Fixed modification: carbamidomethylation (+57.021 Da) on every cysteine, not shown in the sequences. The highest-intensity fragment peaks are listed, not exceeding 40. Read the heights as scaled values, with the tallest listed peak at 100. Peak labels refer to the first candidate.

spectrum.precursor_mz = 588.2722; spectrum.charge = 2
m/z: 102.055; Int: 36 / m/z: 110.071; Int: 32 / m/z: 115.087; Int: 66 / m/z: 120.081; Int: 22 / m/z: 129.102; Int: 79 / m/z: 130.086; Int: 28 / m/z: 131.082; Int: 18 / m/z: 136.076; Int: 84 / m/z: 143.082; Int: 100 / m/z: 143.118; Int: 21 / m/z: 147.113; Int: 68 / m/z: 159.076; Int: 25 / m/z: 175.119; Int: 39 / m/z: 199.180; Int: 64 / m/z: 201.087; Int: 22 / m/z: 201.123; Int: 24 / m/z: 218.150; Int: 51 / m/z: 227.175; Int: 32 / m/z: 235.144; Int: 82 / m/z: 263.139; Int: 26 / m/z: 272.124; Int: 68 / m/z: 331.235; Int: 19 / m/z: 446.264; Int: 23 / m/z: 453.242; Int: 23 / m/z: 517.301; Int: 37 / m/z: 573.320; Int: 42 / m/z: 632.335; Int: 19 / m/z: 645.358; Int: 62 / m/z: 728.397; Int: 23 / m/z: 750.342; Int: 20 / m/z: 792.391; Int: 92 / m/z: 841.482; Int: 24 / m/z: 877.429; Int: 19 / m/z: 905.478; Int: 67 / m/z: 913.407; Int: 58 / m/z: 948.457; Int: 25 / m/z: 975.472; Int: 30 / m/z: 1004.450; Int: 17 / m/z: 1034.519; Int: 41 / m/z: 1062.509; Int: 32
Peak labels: 147.113 is y1 +K; 750.342 is y8; 913.407 is y9 +Y; 263.139 is b2 +YV; 129.102 is y1-H2O; 130.086 is y1-NH3; 235.144 is a2; 136.076 is imm(Y)
ID: YVYGTAAMN(+0.98)GK (confidence 45%)
Neutral mass: 1174.530 Da

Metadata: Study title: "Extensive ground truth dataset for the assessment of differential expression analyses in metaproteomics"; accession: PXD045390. A ground-truth metaproteomics dataset built to benchmark statistical methods for differential protein abundance. Six microbes were grown in biological quadruplicate under one or two conditions (temperature, light, medium, or closely related strains) and their peptides were mixed at defined ratios into three background matrices (mouse feces, sterile corn root, gnotobiotic mouse feces), giving 13 mixes of different complexity in quadruplicate; pure cultures were also measured. Cleaved with trypsin. The instrument was Orbitrap Exploris 480, and the fragmentation method was HCD.